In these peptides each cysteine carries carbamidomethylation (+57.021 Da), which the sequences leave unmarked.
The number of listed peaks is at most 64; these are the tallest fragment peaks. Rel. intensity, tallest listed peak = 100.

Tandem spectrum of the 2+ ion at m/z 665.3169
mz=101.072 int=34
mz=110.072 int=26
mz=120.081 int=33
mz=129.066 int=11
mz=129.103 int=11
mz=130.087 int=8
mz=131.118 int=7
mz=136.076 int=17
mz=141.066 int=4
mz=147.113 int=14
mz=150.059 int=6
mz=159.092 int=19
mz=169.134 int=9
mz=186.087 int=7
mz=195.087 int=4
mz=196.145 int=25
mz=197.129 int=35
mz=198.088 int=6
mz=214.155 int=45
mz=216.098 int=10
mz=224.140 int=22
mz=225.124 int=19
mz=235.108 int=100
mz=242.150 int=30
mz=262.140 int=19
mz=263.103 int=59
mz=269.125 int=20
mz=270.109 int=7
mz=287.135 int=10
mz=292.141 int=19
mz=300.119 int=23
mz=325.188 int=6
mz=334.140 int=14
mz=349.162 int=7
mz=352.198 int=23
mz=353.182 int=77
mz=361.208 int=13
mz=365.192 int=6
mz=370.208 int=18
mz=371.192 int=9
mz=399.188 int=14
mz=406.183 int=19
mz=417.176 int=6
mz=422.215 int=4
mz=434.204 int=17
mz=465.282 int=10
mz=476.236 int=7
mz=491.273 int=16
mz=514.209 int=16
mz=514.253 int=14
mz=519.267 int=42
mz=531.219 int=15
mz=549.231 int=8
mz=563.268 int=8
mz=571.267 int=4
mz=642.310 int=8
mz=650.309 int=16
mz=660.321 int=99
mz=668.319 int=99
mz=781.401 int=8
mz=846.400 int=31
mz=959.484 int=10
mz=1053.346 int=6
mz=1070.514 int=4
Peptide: DFANTIPGHGGIM [99%]
Elemental formula: C58H88N16O18S
Error: +0.7 ppm
Observed mass: 1328.619 Da
Specificity: one end was not made by the enzyme
Assigned peaks: 110.072 -> H immonium; 120.081 -> F immonium; 150.059 -> y1; 235.108 -> a2; 263.103 -> b2; 269.125 -> internal ANT-H2O; 287.135 -> internal ANT; 292.141 -> internal PGH; 334.140 -> b3; 349.162 -> internal PGHG; 365.192 -> internal HGGI; 406.183 -> internal PGHGG; 434.204 -> internal FANT; 519.267 -> internal PGHGGI; 531.219 -> b5-H2O; 549.231 -> b5; 571.267 -> y6; 668.319 -> y7; 781.401 -> y8

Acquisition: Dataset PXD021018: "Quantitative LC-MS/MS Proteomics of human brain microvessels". The biological source of the sample is Homo sapiens. Experimental condition: material: brain microvessels; extract: tryptic peptides (FASP). The proteins underwent trypsin digestion. The fragmentation method was HCD, and the measurements were made on Q Exactive HF.